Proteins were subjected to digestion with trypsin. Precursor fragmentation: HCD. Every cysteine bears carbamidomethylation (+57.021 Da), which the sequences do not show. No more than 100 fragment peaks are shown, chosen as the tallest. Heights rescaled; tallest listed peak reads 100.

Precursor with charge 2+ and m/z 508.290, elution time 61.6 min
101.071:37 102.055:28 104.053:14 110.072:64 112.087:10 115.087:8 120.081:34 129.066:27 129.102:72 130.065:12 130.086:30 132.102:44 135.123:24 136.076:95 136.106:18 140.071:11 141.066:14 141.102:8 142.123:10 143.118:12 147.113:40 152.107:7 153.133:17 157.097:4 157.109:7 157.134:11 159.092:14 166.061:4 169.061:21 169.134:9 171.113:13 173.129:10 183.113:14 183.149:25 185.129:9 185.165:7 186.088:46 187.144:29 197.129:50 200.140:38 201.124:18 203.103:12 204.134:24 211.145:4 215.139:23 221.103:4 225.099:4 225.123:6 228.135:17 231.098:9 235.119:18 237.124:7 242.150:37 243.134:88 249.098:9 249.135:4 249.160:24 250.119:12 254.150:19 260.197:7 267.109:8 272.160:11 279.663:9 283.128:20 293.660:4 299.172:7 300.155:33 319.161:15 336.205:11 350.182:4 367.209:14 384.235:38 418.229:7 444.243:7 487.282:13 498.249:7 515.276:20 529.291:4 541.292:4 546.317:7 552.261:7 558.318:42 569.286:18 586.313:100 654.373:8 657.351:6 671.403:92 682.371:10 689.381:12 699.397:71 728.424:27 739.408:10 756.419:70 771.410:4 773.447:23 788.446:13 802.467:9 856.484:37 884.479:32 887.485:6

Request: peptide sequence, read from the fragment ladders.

The neutral mass is 1014.565 Da for the 2+ precursor at m/z 508.290.

b ladder, read from the N-terminal end, beginning with a proton (1.007):
b2 228.135: +227.128 = a gap that could be A + R, or L/I + N, or Q + V
b3 384.235: +156.100 = R
b4 515.276: +131.041 = M
b5 586.313: +71.037 = A
b6 699.397: +113.084 = L/I
b7 756.419: +57.022 = G
b8 884.479: +128.060 = Q
From the final b ion to the full peptide (MH+, water subtracted): 113.08 = L/I

Partial sequence: (227.128 Da)RMALGQL. Read L as L or I.

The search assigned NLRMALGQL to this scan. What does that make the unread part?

NL accounts for the 227.128 gap (calc. 227.127).
The whole peptide comes to 1014.564 Da, against 1014.565 measured.

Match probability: 99%
Peak annotations:
- imm. Q, 101.071
- imm. M, 104.053
- imm. R-NH3, 112.087
- y1, 132.102
- a2, 200.140
- b2, 228.135
- y2-H2O, 242.150
- y2-NH3, 243.134
- b4-H2O++, 249.135
- b5++, 293.660
- y3-H2O, 299.172
- y3-NH3, 300.155
- b3-NH3, 367.209
- b3, 384.235
- a4, 487.282
- b4-NH3, 498.249
- b4, 515.276
- a5, 558.318
- b5-NH3, 569.286
- b5, 586.313
- a6, 671.403
- b6-NH3, 682.371
- b6, 699.397
- a7, 728.424
- b7, 756.419
- y7, 788.446
- a8, 856.484
- b8, 884.479
Likely co-fragmented peptide: LTLSALVDGK (2+), giving y1 147.113, y2 204.134, b2 215.139, y3 319.161, y4 418.229, y7 689.381, y8 802.467